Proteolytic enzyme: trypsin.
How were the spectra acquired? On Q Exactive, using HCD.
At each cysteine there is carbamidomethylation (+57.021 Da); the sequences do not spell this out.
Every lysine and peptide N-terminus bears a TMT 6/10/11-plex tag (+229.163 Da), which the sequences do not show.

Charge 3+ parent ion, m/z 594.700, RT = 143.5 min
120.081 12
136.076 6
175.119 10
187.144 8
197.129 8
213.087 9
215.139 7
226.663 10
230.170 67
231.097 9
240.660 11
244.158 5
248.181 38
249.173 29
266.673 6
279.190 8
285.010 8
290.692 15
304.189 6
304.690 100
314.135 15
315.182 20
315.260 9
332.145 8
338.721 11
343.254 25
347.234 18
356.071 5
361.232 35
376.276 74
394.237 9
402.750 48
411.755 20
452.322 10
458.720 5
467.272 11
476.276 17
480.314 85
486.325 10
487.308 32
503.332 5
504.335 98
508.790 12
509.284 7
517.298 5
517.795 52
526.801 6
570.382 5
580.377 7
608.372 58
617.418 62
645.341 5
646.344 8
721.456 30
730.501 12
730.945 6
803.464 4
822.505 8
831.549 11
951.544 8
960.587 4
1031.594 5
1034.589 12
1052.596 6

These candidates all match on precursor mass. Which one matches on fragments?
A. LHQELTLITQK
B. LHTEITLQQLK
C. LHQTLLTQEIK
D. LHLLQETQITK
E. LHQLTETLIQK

Result: E, LHQLTETLIQK. Totals of matched b and y ions: 10 for A, 5 for B, 9 for C, 4 for D and 19 for E.

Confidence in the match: 99%
Ions assigned: 187.14 (internal LT-CO), 197.13 (internal LT-H2O), 213.09 (internal TE-H2O), 215.14 (internal LT), 230.17 (cleaved tag), 231.10 (internal TE), 240.66 (b2(2+)), 244.16 (y2-NH3(2+)), 304.69 (b3(2+)), 314.14 (internal TET-H2O), 315.26 (a1), 332.15 (internal TET), 343.25 (b1), 361.23 (b4(2+)), 376.28 (y1), 402.75 (b5-H2O(2+)), 411.76 (b5(2+)), 452.32 (a2), 467.27 (b6-H2O(2+)), 476.28 (b6(2+)), 480.31 (b2), 486.33 (y2-H2O), 487.31 (y2-NH3), 504.34 (y2), 517.80 (b7-H2O(2+)), 526.80 (b7(2+)), 580.38 (a3), 608.37 (b3), 617.42 (y3), 721.46 (b4), 730.50 (y4), 822.51 (b5), 831.55 (y5), 951.54 (b6), 960.59 (y6), 1034.59 (b7-H2O), 1052.60 (b7)